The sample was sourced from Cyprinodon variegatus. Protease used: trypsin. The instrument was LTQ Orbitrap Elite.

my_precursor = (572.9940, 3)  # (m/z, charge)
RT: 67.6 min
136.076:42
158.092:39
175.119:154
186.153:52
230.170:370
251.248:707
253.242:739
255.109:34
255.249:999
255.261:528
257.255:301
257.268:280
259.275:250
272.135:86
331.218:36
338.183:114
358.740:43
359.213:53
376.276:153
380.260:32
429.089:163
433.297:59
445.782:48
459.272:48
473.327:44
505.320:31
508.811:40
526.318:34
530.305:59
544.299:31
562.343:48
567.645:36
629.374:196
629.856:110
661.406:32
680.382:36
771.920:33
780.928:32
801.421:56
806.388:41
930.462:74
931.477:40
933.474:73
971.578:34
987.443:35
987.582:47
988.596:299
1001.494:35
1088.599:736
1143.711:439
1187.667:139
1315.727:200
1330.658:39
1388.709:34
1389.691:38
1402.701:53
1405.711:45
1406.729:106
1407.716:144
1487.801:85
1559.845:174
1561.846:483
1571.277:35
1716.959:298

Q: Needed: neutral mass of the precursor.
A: Evaluating 3 × (m/z − 1.00728) gives 1715.960 Da.

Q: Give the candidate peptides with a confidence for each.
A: [TMT6plex]-EK[TMT6plex]AEGDVAGLNR
Conf.: 0.99
Also possible: none found

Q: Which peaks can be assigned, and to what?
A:
  158.092 y1-NH3
  175.119 y1
  230.170 intact tag
  272.135 y2-NH3
  331.218 a1
  358.740 b2^2
  359.213 b1
  459.272 y4
  530.305 y5
  629.374 y6
  629.856 b8^2
  801.421 y8
  930.462 y9
  1001.494 y10
  1088.599 b6
  1187.667 b7
  1315.727 b9
  1716.959 prec